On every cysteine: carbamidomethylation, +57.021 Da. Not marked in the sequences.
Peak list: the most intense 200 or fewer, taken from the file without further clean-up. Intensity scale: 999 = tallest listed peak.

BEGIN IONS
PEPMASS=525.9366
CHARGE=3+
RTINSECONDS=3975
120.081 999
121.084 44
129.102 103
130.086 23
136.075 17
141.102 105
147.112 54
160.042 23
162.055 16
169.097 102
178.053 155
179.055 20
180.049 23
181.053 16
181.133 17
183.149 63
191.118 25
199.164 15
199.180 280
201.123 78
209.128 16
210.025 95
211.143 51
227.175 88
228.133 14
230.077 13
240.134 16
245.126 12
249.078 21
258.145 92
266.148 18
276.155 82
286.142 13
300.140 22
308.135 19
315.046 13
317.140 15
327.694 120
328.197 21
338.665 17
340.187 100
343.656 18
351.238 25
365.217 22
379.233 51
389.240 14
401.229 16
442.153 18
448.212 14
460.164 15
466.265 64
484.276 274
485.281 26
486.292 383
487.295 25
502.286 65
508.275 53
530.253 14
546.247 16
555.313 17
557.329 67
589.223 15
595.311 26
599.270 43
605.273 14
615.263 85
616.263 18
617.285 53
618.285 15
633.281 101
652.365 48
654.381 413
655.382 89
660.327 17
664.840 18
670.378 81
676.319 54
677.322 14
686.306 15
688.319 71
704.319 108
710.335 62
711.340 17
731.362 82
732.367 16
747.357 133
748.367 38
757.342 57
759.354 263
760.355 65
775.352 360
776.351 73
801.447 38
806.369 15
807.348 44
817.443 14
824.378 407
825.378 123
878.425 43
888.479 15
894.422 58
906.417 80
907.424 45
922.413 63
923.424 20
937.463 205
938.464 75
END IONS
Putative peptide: unidentified
Precursor neutral mass: 1574.788 Da

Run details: Species of origin: Arabidopsis thaliana. Seedlings ground in liquid nitrogen, lysed in Tris/NaCl/Triton buffer; GFP-BPM6 complexes immunoprecipitated with anti-GFP µMACS microbeads (anti-HA beads as negative control), eluted in SDS buffer; LC-MS/MS on Q Exactive. Experimental condition: material: seedlings; genotype: 35S:GFP-BPM6 overexpression; extract: co-immunoprecipitation. The peptides result from digestion with trypsin. For these measurements the instrument was Q Exactive.